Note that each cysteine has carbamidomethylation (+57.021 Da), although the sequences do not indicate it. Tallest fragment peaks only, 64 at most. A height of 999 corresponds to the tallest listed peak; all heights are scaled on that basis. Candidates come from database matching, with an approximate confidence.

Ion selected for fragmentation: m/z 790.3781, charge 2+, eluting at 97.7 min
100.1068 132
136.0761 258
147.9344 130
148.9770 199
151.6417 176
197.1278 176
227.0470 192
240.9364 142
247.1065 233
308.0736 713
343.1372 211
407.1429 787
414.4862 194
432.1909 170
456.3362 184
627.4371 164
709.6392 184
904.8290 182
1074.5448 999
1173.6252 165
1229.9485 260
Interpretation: CM[+15.9949]VVPSLSNDAATAK
Match confidence: 0.60
Other contenders: other - 0.40
Neutral mass: 1578.742 Da
Ion assignments: {"int(VP)": 197.1278, "b2": 308.0736, "b3": 407.1429, "y11": 1074.5448, "y12": 1173.6252}

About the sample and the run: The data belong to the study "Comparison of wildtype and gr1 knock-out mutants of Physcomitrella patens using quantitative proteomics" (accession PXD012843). Material from Physcomitrium patens was analysed. The sample: material: protonema; treatment: low light; mixed genotypes: wild type background (plastid roGFP2 sensor line) and gr1 knockout. Proteins were subjected to digestion with trypsin. Spectra were recorded on Q Exactive using HCD fragmentation.